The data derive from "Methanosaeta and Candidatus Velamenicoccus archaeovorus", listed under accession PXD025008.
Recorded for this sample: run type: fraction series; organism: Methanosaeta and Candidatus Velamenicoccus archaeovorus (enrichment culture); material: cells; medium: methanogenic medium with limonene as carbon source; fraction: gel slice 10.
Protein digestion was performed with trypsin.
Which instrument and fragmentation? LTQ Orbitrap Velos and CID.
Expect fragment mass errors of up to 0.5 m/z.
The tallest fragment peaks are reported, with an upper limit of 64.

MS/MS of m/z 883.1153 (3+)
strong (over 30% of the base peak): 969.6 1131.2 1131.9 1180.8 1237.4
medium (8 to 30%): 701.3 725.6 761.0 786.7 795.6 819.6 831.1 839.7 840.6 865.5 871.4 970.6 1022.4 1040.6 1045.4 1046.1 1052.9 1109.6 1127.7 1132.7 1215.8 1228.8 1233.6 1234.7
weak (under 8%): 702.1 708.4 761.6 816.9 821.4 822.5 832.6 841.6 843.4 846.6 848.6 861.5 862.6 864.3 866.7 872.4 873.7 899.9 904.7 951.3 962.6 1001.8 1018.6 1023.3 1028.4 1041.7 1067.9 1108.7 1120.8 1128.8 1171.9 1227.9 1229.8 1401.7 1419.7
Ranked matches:
- TSLEIDSDTGTISVTSAEDPLQVLR: 0.99
Precursor mass error: +0.2 ppm
Matched intensity: 50%
Observed mass: 2646.324 Da
Fragment matches: 725.6 = y6, 761.0 = b15(2+), 795.6 = b16-18(2+), 822.5 = y7-18, 831.1 = b17-18(2+), 840.6 = y7, 841.6 = y7 iso1, 861.5 = b8, 904.7 = b18(2+), 962.6 = b9, 969.6 = y8, 970.6 = y8 iso1, 1040.6 = y9, 1041.7 = y9 iso1, 1052.9 = y20(2+), 1127.7 = y10, 1128.8 = y10 iso1, 1131.2 = b22(2+), 1180.8 = b23(2+), 1228.8 = y11, 1229.8 = y11 iso1, 1233.6 = b12, 1234.7 = b12 iso1, 1237.4 = b24(2+), 1419.7 = b14